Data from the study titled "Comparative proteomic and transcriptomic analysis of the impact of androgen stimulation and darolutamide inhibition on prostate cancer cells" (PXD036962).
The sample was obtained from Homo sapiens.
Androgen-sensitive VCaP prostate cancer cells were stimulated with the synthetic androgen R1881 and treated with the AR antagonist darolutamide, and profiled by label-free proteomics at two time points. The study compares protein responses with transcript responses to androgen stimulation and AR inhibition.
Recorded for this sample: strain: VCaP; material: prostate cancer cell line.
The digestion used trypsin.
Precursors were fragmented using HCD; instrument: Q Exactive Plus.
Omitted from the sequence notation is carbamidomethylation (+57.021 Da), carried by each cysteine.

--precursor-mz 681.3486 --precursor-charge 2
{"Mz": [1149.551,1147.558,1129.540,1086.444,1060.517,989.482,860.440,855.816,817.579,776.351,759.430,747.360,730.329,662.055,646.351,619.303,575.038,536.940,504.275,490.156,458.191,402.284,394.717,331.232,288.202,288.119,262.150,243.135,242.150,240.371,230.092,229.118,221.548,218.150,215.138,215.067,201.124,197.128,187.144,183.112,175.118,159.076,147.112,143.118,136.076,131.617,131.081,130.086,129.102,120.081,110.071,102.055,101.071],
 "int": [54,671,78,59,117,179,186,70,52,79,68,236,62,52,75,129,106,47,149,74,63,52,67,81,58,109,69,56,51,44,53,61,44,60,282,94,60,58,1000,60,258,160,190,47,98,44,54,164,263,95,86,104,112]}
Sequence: TISAEIQDELSR
Probability correct: 99%
Elemental formula: C56H96N16O23
Error: -0.6 ppm
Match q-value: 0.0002
Measured neutral mass: 1360.683 Da
Assignments: 101.07 imm(Q) | 102.06 imm(E) | 131.08 SA-CO internal | 159.08 SA internal | 175.12 y1 | 183.11 IS-H2O internal | 187.14 a2 | 197.13 b2-H2O | 201.12 IS internal | 215.14 b2 | 242.15 IQ internal | 243.14 EI internal | 262.15 y2 | 288.12 SAE internal | 504.28 y4 | 619.30 y5 | 730.33 y6-NH3 | 747.36 y6 | 860.44 y7 | 989.48 y8 | 1060.52 y9 | 1129.54 y10-H2O | 1147.56 y10